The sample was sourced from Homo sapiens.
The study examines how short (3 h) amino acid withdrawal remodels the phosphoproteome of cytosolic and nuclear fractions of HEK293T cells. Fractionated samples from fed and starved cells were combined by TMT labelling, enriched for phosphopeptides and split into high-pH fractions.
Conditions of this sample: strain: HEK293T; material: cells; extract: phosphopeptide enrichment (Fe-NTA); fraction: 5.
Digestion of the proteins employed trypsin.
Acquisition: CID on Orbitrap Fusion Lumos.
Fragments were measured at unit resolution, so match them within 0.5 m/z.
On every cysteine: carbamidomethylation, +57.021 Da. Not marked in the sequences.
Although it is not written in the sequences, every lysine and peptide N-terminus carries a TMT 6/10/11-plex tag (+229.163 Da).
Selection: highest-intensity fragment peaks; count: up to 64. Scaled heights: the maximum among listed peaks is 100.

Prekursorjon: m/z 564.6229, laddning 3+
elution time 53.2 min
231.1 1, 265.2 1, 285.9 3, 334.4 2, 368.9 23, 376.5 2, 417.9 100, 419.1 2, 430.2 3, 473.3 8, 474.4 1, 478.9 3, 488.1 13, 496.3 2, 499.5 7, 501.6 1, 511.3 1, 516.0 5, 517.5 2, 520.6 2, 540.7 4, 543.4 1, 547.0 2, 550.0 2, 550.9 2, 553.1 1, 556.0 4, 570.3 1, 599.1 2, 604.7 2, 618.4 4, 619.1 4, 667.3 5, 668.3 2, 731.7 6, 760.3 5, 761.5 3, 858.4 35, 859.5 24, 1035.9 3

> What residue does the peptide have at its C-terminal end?
K (lysine).

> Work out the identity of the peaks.
285.9 is y3(2+) | 368.9 is y5-H3PO4(2+) | 417.9 is y5(2+) | 473.3 is y2 | 474.4 is y2 M+1 | 550.0 is y9-H3PO4(2+) | 599.1 is y9(2+) | 760.3 is b6-H3PO4 | 761.5 is b6-H3PO4 M+1 | 858.4 is b6 | 859.5 is b6 M+1

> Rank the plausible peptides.
1. VS(+79.97)PPPAPS(+79.97)PPK: very strong

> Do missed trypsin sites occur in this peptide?
None.

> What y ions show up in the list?
y2, y3, y5 and y9.